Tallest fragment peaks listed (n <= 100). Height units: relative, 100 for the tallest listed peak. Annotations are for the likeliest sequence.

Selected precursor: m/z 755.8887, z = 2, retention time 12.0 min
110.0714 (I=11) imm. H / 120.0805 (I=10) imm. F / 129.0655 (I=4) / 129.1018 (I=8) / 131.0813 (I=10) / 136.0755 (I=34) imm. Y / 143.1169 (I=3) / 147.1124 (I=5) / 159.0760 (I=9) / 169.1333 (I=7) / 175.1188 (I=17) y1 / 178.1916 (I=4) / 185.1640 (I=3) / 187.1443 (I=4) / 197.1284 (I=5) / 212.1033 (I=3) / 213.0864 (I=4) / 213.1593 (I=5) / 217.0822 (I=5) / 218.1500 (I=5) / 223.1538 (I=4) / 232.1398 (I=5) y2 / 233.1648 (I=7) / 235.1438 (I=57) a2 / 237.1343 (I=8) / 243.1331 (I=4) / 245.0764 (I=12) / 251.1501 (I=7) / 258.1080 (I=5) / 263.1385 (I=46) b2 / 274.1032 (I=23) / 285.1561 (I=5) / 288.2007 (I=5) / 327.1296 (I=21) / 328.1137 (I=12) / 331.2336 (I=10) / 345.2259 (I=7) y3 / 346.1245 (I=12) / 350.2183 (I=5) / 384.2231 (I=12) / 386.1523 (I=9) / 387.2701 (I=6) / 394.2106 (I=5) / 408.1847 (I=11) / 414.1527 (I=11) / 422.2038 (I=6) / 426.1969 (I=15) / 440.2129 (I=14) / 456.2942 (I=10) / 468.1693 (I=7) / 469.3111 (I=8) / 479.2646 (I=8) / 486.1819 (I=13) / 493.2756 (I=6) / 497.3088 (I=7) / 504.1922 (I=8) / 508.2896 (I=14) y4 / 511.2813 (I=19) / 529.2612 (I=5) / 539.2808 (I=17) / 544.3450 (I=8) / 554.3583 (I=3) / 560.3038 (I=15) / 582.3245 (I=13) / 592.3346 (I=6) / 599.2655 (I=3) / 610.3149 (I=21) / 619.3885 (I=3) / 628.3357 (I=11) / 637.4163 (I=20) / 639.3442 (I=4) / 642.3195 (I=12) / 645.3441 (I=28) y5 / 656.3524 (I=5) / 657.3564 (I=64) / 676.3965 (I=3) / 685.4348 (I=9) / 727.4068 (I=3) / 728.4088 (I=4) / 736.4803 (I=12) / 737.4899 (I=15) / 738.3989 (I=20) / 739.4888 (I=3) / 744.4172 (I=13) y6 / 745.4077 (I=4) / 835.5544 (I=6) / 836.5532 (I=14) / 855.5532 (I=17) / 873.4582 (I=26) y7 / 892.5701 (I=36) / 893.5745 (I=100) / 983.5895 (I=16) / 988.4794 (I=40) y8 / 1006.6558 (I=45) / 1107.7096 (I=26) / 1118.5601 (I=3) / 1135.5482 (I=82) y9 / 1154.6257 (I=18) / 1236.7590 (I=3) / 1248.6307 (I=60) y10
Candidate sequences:
1) YVIFDEVHYLGR (0.99)
Elemental formula: C72H103N17O19 | Theoretical neutral mass: 1509.7616 Da | Mass error: +0.8 ppm | Share of listed intensity explained: 32% | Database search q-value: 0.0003 | Measured neutral mass: 1509.763 Da

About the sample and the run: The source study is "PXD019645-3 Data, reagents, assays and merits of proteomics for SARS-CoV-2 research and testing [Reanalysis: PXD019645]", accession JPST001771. Sample details: material: cells. The peptides result from digestion with trypsin. The mass spectrometer was Orbitrap Fusion Lumos.